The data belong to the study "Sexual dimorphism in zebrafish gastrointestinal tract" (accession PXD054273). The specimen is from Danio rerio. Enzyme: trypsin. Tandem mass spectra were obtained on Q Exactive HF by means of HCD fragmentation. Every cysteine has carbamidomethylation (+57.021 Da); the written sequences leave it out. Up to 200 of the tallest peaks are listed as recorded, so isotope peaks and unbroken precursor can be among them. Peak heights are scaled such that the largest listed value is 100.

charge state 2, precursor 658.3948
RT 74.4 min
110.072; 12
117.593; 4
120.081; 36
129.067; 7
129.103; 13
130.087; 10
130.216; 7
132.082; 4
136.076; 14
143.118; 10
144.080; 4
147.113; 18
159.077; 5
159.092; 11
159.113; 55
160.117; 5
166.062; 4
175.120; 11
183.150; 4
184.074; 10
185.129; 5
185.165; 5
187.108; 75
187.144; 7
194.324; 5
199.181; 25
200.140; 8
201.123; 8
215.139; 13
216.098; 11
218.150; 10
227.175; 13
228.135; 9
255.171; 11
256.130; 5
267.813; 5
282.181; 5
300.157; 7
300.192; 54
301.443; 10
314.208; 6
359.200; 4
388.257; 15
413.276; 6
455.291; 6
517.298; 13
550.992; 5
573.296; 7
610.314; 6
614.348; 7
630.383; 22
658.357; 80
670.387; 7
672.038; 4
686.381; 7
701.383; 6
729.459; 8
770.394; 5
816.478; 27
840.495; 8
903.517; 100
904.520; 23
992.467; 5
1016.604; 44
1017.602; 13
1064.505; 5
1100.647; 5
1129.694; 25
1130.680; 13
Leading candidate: SVLLSSVLEGLAK
Confidence: confident, 99%
PTMs: none
Formula: C59H106N14O19
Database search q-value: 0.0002
Species: Danio rerio
Precursor neutral mass: 1314.775 Da
Residues whose order the peaks leave open: S1-V2, G10-L11
Fragment ions: 903.52 -> y9 | 187.11 -> b2 | 159.11 -> a2 | 300.19 -> b3 | 1016.60 -> y10 | 816.48 -> y8 | 1129.69 -> y11 | 199.18 -> LL-CO internal | 904.52 -> y9 isotope | 630.38 -> y6 | 147.11 -> y1 | 388.26 -> y4 | 227.18 -> LL internal | 1017.60 -> y10 isotope | 129.10 -> y1-H2O | 517.30 -> y5 | 130.09 -> y1-NH3 | 218.15 -> y2 | 201.12 -> y2-NH3 | 729.46 -> y7 | 200.14 -> y2-H2O | 300.16 -> LEG internal | 314.21 -> y3-NH3 | 413.28 -> b4 | 282.18 -> b3-H2O | 185.13 -> LA internal | 160.12 -> a2 isotope